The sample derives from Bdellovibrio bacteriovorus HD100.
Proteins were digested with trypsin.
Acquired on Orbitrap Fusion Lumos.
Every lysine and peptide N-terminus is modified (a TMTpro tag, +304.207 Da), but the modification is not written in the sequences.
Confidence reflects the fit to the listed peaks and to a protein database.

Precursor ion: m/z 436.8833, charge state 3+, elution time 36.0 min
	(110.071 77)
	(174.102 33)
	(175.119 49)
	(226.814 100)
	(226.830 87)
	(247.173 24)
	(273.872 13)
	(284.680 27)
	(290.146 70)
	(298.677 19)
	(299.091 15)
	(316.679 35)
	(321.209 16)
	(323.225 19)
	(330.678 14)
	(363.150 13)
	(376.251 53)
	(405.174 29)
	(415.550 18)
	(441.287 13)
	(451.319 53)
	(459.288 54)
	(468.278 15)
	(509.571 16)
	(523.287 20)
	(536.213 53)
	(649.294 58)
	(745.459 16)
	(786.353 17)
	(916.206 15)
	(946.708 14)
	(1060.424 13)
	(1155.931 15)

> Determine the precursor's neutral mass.
1307.628 Da, which is the difference m/z − 1.00728 multiplied by 3.

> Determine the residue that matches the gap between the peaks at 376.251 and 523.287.
Subtraction gives 147.036, which matches the residue mass of methionine (M) with oxidation (147.035).

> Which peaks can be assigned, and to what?
Imm-H (110.071), y1 (175.119), y2 (290.146), b3++ (330.678), b1 (376.251), y3 (405.174), parent-CH4SO+++ (415.550), b2-CH4SO (459.288), b2 (523.287), y4 (536.213), y5 (649.294), y6 (786.353)

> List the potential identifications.
* AM(+15.99)HLMDDR, 99%

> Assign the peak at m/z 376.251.
The identity of the m/z 376.251 peak is b1: the first residue (A), charge 1+.

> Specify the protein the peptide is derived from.
Glutaredoxin (grxC, Q6MNE8), residues 32 to 39.

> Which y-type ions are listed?
y1, y2, y3, y4, y5 and y6.

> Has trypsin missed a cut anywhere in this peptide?
None present.